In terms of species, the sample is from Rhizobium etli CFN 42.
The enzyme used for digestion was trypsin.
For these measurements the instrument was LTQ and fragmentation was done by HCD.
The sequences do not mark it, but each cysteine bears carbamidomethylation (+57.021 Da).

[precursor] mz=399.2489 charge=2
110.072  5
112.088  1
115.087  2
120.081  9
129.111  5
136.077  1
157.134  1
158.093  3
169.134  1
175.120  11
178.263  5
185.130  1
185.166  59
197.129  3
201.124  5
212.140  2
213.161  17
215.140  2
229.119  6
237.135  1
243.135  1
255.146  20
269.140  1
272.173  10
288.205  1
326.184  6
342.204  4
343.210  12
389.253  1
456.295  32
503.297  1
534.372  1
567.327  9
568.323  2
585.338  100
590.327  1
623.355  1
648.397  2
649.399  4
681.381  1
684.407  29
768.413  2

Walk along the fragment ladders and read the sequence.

Precursor m/z 399.2489, charge 2+, neutral mass 796.483 Da.

y ladder (C-terminus first), start = water + proton (19.018):
y1 175.120: +156.102 = R
y2 272.173: +97.053 = P
y3 343.210: +71.037 = A
y4 456.295: +113.085 = L/I
y5 585.338: +129.043 = E
y6 684.407: +99.069 = V
Remaining mass between the last y ion and MH+: 113.08 = L/I

b series, reading in from the N-terminus, initial value a proton (1.007):
b2 213.161: +212.154 = a gap that fits L/I + V (order open)
b3 342.204: +129.043 = E

The assignment is IVEIAPR, and calculation gives its mass as 796.481 Da. Telling L from I takes more than these masses.

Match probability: 99%
Fragment ions: 112.088 [immonium R-NH3] | 157.134 [int(IA-CO)] | 158.093 [y(1)-NH3] | 175.120 [y(1)] | 185.130 [int(IA)] | 185.166 [a(2)] | 201.124 [int(VE-CO)] | 213.161 [b(2)] | 215.140 [int(EI-CO)] | 229.119 [int(VE)] | 243.135 [int(EI)] | 255.146 [y(2)-NH3] | 272.173 [y(2)] | 326.184 [y(3)-NH3] | 342.204 [b(3)] | 343.210 [y(3)] | 456.295 [y(4)] | 567.327 [y(5)-H2O] | 585.338 [y(5)] | 684.407 [y(6)]